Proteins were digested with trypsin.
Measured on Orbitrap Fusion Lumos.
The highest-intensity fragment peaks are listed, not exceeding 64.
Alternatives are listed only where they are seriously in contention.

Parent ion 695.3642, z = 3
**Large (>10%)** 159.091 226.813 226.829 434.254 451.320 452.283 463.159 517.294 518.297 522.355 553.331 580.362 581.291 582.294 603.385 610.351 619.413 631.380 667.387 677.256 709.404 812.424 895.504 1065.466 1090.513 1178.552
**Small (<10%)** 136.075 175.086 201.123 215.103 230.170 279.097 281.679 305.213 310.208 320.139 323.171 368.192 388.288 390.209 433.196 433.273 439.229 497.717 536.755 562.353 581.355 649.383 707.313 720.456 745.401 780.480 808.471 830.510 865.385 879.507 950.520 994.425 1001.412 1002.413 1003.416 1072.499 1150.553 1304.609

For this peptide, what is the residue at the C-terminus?
That is lysine (K).

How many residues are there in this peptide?
The peptide is 12 residues long.

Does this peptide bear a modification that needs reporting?
Yes, it has a TMTpro tag on the N-terminus, oxidation on W4 and a TMTpro tag on K12.

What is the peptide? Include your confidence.
(tmtpro)-FTGW(ox)YDVDLSEK(tmtpro)
Confidence in the match: 0.90

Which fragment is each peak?
y1 +K(tmtpro) at 451.320, y2 +E at 580.362, y3 +S at 667.387, y4 +L at 780.480, y5 +D at 895.504, b1 +(tmtpro)-F at 452.283, b2 +T at 553.331, b3 +G at 610.351, b4 +W(ox) at 812.424, b6 +YD at 1090.513, b8 +VD at 1304.609, y2-H2O at 562.353, y2-H2O²⁺ at 281.679, y3-H2O at 649.383, b6-H2O at 1072.499, Y immonium at 136.075, W immonium at 159.091, tag ion at 305.213

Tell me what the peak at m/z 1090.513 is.
The peak at m/z 1090.513 comes from b6, that is, the first 6 residues (FTGWYD), charge 1+.